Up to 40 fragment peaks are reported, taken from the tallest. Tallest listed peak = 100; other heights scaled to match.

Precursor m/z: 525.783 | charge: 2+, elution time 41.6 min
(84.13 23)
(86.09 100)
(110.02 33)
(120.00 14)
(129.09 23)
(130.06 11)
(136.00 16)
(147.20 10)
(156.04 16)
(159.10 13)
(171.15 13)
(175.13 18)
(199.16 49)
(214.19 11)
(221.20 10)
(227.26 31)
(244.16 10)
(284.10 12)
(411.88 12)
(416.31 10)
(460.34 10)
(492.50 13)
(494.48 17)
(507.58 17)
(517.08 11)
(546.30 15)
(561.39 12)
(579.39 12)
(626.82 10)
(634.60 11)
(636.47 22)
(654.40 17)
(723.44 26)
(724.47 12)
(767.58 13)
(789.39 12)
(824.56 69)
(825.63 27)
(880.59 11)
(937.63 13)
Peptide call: VALLNDSYR
Certainty: 99%
PTMs: none
Molecular formula: C46H75N13O15
Theoretical neutral mass: 1049.5506 Da
Intensity explained: 27%
Source protein: Tat-binding family protein, putative (TGME49_261010, A0A125YT33)
Organism: Toxoplasma gondii
Ion assignments:
ion	m/z
y1	175.13
y5	654.40
y6	767.58
y7	880.59
b2	171.15
b3	284.10
p-H2O^2+	517.08
Imm-L/I	86.09
Imm-Y	136.00

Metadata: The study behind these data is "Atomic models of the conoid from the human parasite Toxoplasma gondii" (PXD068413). Origin (species): Toxoplasma gondii. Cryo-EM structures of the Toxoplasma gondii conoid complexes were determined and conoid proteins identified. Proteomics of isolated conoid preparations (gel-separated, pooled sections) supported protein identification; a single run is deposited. Cleaved with trypsin. Instrument used: Orbitrap Eclipse. MS2 resolution: low (0.5 m/z tolerance).